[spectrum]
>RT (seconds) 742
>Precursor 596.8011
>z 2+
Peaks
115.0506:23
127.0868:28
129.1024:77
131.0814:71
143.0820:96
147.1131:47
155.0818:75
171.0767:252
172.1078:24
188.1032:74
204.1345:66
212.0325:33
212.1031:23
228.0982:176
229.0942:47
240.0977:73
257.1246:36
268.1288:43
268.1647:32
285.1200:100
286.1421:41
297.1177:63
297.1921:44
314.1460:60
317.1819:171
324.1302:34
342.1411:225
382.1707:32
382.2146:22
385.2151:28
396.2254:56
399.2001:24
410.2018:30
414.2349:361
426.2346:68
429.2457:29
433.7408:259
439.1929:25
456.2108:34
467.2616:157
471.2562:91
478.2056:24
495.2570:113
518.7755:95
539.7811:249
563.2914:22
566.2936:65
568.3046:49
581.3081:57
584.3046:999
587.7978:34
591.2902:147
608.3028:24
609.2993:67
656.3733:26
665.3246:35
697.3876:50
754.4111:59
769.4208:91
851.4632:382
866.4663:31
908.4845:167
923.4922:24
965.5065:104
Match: NP(+15.99)GNLYDKAGK
How sure: strong
Other contenders: none found
Precursor mass error: -0.6 ppm; Explained intensity: 17%; Backbone bonds with an ion: 5 of 10; Taxon: Mus musculus; Neutral mass: 1191.588 Da
Marked peaks:
* 129.10 = y1-18
* 147.11 = y1
* 204.13 = y2
* 228.10 = b2
* 257.12 = a3
* 285.12 = b3
* 539.78 = y10^2
* 587.80 = precursor-18^2
* 908.48 = y8
* 965.51 = y9

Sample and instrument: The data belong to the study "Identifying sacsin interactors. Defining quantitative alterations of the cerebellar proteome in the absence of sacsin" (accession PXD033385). The study's record names Homo sapiens and Mus musculus. Experimental condition: strain: SH-SY5Y; material: SH-SY5Y cells differentiated into neurons; genotype: wild type; treatment: anti-sacsin immunoprecipitation; extract: sacsin immunoprecipitation eluate; method: Q Exactive HF. The protease used was trypsin. Fragmentation | HCD.